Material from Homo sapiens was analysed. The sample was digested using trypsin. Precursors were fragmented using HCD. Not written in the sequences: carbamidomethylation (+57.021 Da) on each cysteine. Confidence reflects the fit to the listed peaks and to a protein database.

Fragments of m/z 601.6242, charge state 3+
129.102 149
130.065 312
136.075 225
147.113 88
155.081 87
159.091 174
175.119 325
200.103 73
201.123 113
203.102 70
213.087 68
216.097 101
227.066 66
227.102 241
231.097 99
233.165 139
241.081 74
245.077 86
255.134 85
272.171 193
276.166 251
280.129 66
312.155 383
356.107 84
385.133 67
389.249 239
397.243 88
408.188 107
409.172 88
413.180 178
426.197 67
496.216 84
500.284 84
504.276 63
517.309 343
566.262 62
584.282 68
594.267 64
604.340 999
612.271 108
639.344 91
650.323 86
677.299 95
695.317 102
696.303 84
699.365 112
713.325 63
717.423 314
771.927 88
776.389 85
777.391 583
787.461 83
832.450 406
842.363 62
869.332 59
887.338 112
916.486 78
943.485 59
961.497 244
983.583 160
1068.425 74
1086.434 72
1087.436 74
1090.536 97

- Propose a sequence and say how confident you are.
  QAPEWTEEDLSQLTR (0.99)

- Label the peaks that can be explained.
  175.12 -> y1 | 276.17 -> y2 | 389.25 -> y3 | 517.31 -> y4 | 604.34 -> y5 | 717.42 -> y6 | 832.45 -> y7 | 961.50 -> y8 | 1090.54 -> y9 | 200.10 -> b2 | 426.20 -> b4 | 612.27 -> b5 | 713.33 -> b6 | 842.36 -> b7 | 1086.43 -> b9 | 500.28 -> y4-NH3 | 943.49 -> y8-H2O | 280.13 -> b3-NH3 | 408.19 -> b4-H2O | 409.17 -> b4-NH3 | 594.27 -> b5-H2O | 695.32 -> b6-H2O | 696.30 -> b6-NH3 | 1068.43 -> b9-H2O | 584.28 -> a5 | 201.12 -> internal LS | 203.10 -> internal TE-CO | 213.09 -> internal TE-H2O | 216.10 -> internal SQ | 227.07 -> internal ED-H2O | 227.10 -> internal PE | 231.10 -> internal TE | 245.08 -> internal ED | 413.18 -> internal PEW | 159.09 -> Imm-W | 1087.44 -> b9 iso1

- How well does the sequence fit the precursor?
  Error in ppm: +1.4 (calculated m/z 601.6234).

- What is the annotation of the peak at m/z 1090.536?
  Ion: y9. m/z: 1090.536. Corresponds to the last 9 residues (EEDLSQLTR), charge 1+.

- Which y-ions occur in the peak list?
  y1, y2, y3, y4, y5, y6, y7, y8 and y9.

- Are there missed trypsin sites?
  No missed sites.